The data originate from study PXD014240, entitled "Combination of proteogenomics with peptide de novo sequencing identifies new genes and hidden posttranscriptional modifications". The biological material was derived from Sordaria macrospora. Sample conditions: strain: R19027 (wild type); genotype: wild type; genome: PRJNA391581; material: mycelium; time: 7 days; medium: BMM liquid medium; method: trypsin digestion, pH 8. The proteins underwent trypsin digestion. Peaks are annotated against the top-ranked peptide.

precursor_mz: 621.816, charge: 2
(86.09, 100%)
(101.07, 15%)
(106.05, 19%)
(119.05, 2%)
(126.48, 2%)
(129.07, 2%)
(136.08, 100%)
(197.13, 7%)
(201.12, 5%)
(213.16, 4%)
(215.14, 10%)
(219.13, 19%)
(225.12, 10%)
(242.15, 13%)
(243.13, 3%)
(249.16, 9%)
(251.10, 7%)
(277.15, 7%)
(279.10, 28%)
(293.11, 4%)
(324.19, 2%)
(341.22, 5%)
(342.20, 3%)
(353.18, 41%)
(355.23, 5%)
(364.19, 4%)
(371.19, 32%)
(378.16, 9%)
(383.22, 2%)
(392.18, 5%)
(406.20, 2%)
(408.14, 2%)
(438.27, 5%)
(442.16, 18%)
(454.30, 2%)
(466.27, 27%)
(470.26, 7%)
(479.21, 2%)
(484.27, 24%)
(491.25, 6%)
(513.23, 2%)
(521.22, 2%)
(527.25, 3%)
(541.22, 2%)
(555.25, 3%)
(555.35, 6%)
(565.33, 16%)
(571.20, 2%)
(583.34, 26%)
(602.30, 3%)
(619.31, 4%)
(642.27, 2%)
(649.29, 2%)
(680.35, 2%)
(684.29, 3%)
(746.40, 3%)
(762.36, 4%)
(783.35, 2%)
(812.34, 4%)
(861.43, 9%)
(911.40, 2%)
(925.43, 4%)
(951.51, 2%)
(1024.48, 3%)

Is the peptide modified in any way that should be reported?
None to report.

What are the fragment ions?
immonium Q: 101.07
y1: 106.05
immonium Y: 136.08
y2-H2O: 201.12
int. LV: 213.16
a2: 215.14
y2: 219.13
b2-H2O: 225.12
int. LQ: 242.15
b2: 243.13
int. YL-CO: 249.16
int. YD-CO: 251.10
int. YL: 277.15
int. YD: 279.10
int. QLV: 341.22
b3-H2O: 353.18
int. LQL: 355.23
y3-H2O: 364.19
b3: 371.19
int. VYD: 378.16
int. DYL: 392.18
int. YDY: 442.16
int. LQLV: 454.30
b4-H2O: 466.27
y4-H2O: 479.21
b4: 484.27
int. LVYD: 491.25
a5: 555.35
b5-H2O: 565.33
b5: 583.34
y5-H2O: 642.27
b6: 746.40
b7: 861.43
b8: 1024.48

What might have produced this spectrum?
ELQLVYDYLS
Match probability: 99%
Could also be: n/a